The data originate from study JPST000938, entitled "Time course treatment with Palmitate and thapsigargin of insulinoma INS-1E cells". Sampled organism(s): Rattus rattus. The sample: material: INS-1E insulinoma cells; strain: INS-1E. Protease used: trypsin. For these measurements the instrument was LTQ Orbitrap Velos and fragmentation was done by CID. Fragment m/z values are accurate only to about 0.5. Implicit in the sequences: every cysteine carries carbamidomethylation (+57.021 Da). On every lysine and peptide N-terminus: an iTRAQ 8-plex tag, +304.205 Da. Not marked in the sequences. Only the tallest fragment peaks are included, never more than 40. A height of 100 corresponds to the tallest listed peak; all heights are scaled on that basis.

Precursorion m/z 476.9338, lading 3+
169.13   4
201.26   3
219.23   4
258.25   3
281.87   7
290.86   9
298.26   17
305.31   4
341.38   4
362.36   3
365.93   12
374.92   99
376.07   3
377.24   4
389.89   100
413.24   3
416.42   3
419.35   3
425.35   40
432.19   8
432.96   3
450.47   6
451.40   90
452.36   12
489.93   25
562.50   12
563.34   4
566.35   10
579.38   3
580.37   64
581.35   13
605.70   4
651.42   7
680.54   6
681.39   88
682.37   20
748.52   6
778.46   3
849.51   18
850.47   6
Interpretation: GGFDPAEK
Confidence: 99%
Modifications: only the fixed ones | Elemental formula: C50[13C]14H101N15[15N]2O19 | Theoretical neutral mass: 1427.7870 Da | Error: -5.2 ppm | Backbone bonds with an ion: 7 of 7 | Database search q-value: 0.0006 | Measured neutral mass: 1427.780 Da
Assignments: [(451.40, "y1"), (580.37, "y2"), (290.86, "y2++"), (651.42, "y3"), (748.52, "y4"), (374.92, "y4++"), (432.19, "y5++"), (362.36, "b1"), (419.35, "b2"), (566.35, "b3"), (681.39, "b4"), (341.38, "b4++"), (778.46, "b5"), (389.89, "b5++"), (849.51, "b6"), (425.35, "b6++"), (489.93, "b7++"), (365.93, "y4-H2O++"), (416.42, "b6-H2O++"), (452.36, "y1 isotope"), (581.35, "y2 isotope"), (682.37, "b4 isotope"), (850.47, "b6 isotope")]